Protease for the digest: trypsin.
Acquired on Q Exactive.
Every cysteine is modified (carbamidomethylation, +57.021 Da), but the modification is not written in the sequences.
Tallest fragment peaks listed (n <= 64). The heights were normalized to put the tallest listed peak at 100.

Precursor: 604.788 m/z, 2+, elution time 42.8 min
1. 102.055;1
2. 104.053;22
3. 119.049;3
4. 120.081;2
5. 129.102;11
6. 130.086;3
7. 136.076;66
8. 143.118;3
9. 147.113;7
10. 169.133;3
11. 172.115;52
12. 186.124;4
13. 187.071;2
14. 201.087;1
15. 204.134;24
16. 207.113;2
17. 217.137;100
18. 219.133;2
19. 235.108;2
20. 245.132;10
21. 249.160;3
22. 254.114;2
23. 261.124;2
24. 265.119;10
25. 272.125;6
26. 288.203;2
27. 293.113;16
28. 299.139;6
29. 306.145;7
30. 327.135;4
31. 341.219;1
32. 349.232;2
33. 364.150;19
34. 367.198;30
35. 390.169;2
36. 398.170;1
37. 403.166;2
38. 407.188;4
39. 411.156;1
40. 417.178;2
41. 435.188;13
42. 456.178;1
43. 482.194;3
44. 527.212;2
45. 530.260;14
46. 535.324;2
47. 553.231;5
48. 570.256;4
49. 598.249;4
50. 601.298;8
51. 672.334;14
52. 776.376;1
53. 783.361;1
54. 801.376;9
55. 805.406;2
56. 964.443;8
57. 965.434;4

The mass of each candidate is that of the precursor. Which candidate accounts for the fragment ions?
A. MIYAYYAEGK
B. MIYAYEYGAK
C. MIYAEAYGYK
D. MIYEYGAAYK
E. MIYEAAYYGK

(E)
Count the b and y ions that match: 5 for A, 4 for B, 7 for C, 5 for D and 9 for E.

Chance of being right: 99%
Explained peaks:
y1 147.113
y2 204.134
y3 367.198
y4 530.260
y5 601.298
y6 672.334
y7 801.376
y8 964.443
b2 245.132
y1-H2O 129.102
y1-NH3 130.086
y2-H2O 186.124
y7-H2O 783.361
a2 217.137
int(EA) 201.087
int(AY-CO) 207.113
int(AY) 235.108
int(EAA-H2O) 254.114
int(YE-CO) 265.119
int(EAA) 272.125
int(YE) 293.113
int(YY-CO) 299.139
int(AAY) 306.145
int(YY) 327.135
int(YEA) 364.150
int(AYY) 398.170
int(YEAA) 435.188
imm. E 102.055
imm. M 104.053
imm. Y 136.076